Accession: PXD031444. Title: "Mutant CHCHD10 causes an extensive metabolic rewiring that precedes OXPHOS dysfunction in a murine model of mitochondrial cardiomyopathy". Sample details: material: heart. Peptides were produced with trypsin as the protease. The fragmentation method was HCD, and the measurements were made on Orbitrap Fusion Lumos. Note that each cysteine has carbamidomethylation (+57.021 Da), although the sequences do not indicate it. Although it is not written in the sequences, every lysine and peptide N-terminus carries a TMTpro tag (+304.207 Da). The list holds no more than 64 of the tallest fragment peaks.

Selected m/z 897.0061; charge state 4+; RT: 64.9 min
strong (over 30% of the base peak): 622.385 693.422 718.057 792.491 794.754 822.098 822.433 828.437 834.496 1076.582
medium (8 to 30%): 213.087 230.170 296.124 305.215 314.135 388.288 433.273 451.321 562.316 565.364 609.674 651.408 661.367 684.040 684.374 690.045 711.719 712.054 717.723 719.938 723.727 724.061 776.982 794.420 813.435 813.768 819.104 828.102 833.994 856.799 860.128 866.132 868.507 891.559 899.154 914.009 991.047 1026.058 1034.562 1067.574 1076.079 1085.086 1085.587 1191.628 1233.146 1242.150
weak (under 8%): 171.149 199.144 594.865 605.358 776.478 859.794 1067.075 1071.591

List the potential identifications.
- QEPPKIHLDCPGSTPDTIVVVAGNK (99%)

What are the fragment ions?
171.149  internal VV-CO
199.144  internal VV
213.087  internal PD
296.124  internal TPD-H2O
305.215  tag ion
314.135  internal TPD
433.273  b1
451.321  y1
562.316  b2
565.364  y2
594.865  b5(2+)
605.358  y3-NH3
609.674  b10(3+)
622.385  y3
651.408  b6(2+)
690.045  b13(3+)
693.422  y4
719.938  b7(2+)
723.727  b14(3+)
724.061  b14(3+)+i
776.478  b8(2+)
776.982  b8(2+)+i
792.491  y5
794.420  b16(3+)
794.754  b16(3+)+i
828.102  b17(3+)
828.437  b17(3+)+i
833.994  b9(2+)
834.496  b9(2+)+i
891.559  y6
914.009  b10(2+)
991.047  b12(2+)
1026.058  b13-NH3(2+)
1034.562  b13(2+)
1076.079  b14-H2O(2+)
1076.582  b14-NH3(2+)
1085.086  b14(2+)
1085.587  b14(2+)+i
1233.146  b17-NH3(2+)

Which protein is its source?
Myosin-binding protein C, cardiac-type (Mybpc3, Q3UIK0), residues 646 to 670.